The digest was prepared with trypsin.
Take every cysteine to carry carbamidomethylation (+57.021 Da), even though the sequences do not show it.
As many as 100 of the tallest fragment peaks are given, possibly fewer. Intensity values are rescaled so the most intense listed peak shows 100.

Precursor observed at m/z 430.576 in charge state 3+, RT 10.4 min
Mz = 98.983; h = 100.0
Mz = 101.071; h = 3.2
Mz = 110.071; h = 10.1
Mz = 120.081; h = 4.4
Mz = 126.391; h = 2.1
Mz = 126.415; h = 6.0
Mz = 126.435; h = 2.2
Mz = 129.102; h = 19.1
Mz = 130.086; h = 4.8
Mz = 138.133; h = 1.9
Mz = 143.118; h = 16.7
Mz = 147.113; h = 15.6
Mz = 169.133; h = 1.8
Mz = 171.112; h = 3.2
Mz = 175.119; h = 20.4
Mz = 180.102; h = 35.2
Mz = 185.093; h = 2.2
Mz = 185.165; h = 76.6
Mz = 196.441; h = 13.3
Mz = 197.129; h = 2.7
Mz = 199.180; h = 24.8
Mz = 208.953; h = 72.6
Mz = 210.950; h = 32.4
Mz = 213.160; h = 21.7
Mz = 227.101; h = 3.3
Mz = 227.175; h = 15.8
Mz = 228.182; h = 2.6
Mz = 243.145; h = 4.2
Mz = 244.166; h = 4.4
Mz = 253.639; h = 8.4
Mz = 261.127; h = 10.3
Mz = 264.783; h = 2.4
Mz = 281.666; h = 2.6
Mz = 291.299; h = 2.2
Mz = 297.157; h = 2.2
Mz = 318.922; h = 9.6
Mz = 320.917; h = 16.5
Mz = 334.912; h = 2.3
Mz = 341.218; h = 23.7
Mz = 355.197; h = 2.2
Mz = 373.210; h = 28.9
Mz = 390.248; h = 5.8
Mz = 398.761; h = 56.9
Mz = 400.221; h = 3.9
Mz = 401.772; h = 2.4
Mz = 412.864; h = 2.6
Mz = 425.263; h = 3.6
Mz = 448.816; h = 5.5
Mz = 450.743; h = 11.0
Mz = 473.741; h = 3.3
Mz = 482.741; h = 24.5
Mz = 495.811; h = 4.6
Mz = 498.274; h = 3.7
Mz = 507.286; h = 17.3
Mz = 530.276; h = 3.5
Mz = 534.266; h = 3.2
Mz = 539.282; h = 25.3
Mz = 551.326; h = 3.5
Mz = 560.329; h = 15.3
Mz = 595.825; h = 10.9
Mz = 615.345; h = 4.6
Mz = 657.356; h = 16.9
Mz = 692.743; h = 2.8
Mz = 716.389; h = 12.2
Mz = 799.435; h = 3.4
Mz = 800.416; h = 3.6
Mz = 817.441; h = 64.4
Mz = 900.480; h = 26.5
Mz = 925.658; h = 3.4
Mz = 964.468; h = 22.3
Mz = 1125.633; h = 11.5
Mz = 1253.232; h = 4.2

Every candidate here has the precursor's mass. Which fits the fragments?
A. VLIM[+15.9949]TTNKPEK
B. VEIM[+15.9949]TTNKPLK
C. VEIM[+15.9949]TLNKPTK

A, which is VLIM[+15.9949]TTNKPEK. For the b and y ions, the match counts are 10 for A, 2 for B and 2 for C.

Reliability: 0.99
Fragment ions: a2 (185.165); y7 (817.441); y3 (373.210); b8-NH3 (900.480); y9++ (539.282); y8++ (482.741); y8 (964.468); b2 (213.160); y1-H2O (129.102); y9-CH4SO++ (507.286); b6-H2O (657.356); y1 (147.113); y6 (716.389); b8-NH3++ (450.743); y10++ (595.825); y1-NH3 (130.086); y5 (615.345); y7-H2O++ (400.221); y7-NH3 (800.416); y9-H2O++ (530.276); y7-H2O (799.435); y8-H2O++ (473.741); y3-H2O (355.197)